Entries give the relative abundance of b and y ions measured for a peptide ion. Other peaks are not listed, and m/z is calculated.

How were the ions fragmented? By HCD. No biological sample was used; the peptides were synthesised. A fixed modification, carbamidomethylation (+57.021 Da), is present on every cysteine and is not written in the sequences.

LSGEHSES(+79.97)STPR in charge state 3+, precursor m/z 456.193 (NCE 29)
627.250 100.0 [y5]
272.172 55.0 [y2]
583.727 51.0 [y10^2]
490.695 29.0 [y8^2]
175.119 24.0 [y1]
201.123 17.0 [b2]
460.251 16.0 [y4]
843.324 16.0 [y7]

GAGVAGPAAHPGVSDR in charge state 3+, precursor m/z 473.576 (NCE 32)
630.321 100.0 [y6]
567.786 64.0 [y12^2]
532.268 45.0 [y11^2]
503.757 35.0 [y10^2]
767.379 25.0 [y7]
186.087 22.0 [b3]
175.119 14.0 [y1]
838.417 13.0 [y8]
129.066 12.0 [b2]
285.156 10.0 [b4]
384.193 10.0 [y7^2]
533.268 10.0 [y5]
909.454 7.0 [y9]
645.831 6.0 [y14^2]
315.664 5.0 [y6^2]
419.712 4.0 [y8^2]
455.230 4.0 [y9^2]
356.193 2.0 [b5]
617.320 2.0 [y13^2]
1006.506 2.0 [y10]
1063.528 2.0 [y11]

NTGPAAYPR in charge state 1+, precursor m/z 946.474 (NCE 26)
675.310 100.0 [b7]
272.172 93.0 [y2]
512.246 53.5 [b6]
175.119 40.7 [y1]
731.383 40.7 [y7]
435.235 39.5 [y3]
441.209 27.9 [b5]

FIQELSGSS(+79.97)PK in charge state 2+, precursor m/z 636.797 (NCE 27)
261.160 100.0 [b2]
518.261 75.0 [b4]
389.218 67.0 [b3]
642.249 61.0 [y6]
755.333 52.0 [y7]
884.376 50.0 [y8]
506.721 39.0 [y9^2]
244.166 29.0 [y2]
1012.435 22.0 [y9]
631.345 17.0 [b5]
147.113 13.0 [y1]
555.217 12.0 [y5]
563.263 10.0 [y10^2]
378.170 8.0 [y7^2]

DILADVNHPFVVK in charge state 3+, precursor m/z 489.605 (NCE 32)
563.306 100.0 [y10^2]
589.371 86.0 [y5]
619.848 86.0 [y11^2]
229.118 80.0 [b2]
147.113 58.0 [y1]
527.788 57.0 [y9^2]
840.473 42.0 [y7]
246.181 38.0 [y2]
1054.568 29.0 [y9]
726.430 25.0 [y6]
470.274 19.0 [y8^2]
420.740 15.0 [y7^2]
939.541 14.0 [y8]
345.250 11.0 [y3]
342.202 9.0 [b3]
1125.605 9.0 [y10]
492.318 7.0 [y4]
363.719 5.0 [y6^2]
295.189 1.0 [y5^2]

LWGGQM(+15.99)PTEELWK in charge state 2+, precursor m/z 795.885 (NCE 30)
902.462 100.0 [y7]
1291.599 53.0 [y11]
300.171 39.0 [b2]
333.192 26.0 [y2]
1049.497 24.0 [y8]
575.319 17.0 [y4]
739.343 16.0 [y12^2]
147.113 15.0 [y1]
446.276 14.0 [y3]
1234.577 9.0 [y10]
357.192 7.0 [b3]
542.272 7.0 [b5]
525.252 6.0 [y8^2]
689.308 6.0 [b6]
704.361 6.0 [y5]
1145.493 6.0 [b10]
805.409 5.0 [y6]
1177.556 4.0 [y9]
414.214 2.0 [b4]
451.735 2.0 [y7^2]
646.303 2.0 [y11^2]
589.282 1.0 [y9^2]
1258.577 1.0 [b11]

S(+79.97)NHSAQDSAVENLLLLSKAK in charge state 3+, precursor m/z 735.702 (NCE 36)
659.445 100.0 [y6]
772.529 94.0 [y7]
546.361 65.0 [y5]
433.277 62.0 [y4]
978.331 55.0 [b9]
1128.699 38.0 [y10]
999.656 31.0 [y9]
820.262 27.0 [b7]
705.235 26.0 [b6]
885.613 25.0 [y8]
1077.400 23.0 [b10]
218.150 22.0 [y2]
454.151 21.0 [b8^2]
489.669 20.0 [b9^2]
346.245 19.0 [y3]
717.288 19.0 [b13^2]
907.294 16.0 [b8]
410.635 15.0 [b7^2]
539.203 14.0 [b10^2]
147.113 12.0 [y1]
603.725 10.0 [b11^2]
1206.442 10.0 [b11]
577.177 8.0 [b5]
660.746 7.0 [b12^2]
1227.767 7.0 [y11]
1320.485 6.0 [b12]
443.310 4.0 [y8^2]
506.139 4.0 [b4]
564.853 4.0 [y10^2]
330.226 2.0 [y6^2]
1500.863 2.0 [y14]

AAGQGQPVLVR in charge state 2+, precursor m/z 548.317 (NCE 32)
583.393 100.0 [y5]
768.473 61.0 [y7]
175.119 27.0 [y1]
143.081 17.0 [b2]
953.553 17.0 [y9]
711.451 11.0 [y6]
387.271 9.0 [y3]
274.187 7.0 [y2]
200.103 5.0 [b3]
328.162 5.0 [b4]
486.340 4.0 [y4]
292.200 3.0 [y5^2]